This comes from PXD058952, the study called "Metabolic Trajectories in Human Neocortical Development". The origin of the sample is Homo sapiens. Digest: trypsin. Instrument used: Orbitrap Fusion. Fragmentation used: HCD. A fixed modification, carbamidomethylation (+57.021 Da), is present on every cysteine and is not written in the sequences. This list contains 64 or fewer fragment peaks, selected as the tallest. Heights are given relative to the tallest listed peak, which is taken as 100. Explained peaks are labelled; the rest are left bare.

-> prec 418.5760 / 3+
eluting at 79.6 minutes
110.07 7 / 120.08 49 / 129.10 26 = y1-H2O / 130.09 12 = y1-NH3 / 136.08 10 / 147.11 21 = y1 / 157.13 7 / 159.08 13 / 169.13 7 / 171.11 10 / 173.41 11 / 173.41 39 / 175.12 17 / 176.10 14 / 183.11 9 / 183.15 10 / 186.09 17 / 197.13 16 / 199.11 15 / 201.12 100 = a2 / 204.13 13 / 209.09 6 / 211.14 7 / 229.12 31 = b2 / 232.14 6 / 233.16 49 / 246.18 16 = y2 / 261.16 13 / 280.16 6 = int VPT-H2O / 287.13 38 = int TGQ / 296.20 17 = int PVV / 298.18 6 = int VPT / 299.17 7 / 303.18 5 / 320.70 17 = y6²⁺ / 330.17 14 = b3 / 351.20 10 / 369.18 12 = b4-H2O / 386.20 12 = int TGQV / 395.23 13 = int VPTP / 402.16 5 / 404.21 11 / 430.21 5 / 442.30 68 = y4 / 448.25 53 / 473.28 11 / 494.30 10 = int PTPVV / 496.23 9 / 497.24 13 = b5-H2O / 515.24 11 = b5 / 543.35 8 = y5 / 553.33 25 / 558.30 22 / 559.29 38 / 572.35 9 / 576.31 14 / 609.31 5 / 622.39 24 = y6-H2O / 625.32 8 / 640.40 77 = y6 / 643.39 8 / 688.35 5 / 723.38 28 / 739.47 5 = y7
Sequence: DLTGQVPTPVVK (confidence 99%)
Modifications: none | Mass error: +2.8 ppm | Precursor neutral mass: 1252.706 Da